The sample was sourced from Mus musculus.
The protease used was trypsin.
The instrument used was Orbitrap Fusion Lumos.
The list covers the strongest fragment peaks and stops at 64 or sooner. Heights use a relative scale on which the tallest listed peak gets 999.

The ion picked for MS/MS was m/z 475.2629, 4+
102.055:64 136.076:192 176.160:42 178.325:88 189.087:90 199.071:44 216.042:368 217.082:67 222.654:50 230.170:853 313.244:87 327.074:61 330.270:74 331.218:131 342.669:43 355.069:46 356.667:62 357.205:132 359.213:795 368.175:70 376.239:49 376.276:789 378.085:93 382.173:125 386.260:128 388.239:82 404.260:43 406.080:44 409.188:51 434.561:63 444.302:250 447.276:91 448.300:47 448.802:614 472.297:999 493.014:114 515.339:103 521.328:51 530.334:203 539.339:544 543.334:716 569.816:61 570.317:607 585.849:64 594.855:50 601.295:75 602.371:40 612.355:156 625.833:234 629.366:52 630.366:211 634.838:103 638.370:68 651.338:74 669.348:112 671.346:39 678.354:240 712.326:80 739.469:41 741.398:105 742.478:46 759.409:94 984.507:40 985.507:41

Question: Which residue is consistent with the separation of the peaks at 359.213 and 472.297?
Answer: Here the gap is 113.084, a match for leucine or isoleucine (L/I) with its residue mass of 113.084.

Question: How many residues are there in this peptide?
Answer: Residue count: 9.

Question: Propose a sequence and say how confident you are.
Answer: [TMT6plex]-EIASEY[Phospho]K[TMT6plex]YK[TMT6plex] (high, 95%)

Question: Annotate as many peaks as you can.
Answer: 376.276 is y1, 539.339 is y2, 448.802 is y3^2, 570.317 is y4^2, 634.838 is y5^2, 678.354 is y6^2, 359.213 is b1, 472.297 is b2, 543.334 is b3, 630.366 is b4, 759.409 is b5, 521.328 is y2-H2O, 625.833 is y5-H2O^2, 669.348 is y6-H2O^2, 612.355 is b4-H2O, 741.398 is b5-H2O, 671.346 is b7-H2O^2, 331.218 is a1, 444.302 is a2, 515.339 is a3, 602.371 is a4, 189.087 is int SE-CO, 199.071 is int SE-H2O, 217.082 is int SE, 601.295 is int Y[Phospho]K[TMT6plex], 102.055 is immonium E, 136.076 is immonium Y, 216.042 is immonium Y(ph), 230.170 is cleaved tag

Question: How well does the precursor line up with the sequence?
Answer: Expected m/z 475.2624; deviation +1.0 ppm.

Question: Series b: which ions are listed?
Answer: b1, b2, b3, b4 and b5.

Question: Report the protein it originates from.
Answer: Nebulin (Neb, A0A571BF58), residues 2539 to 2547.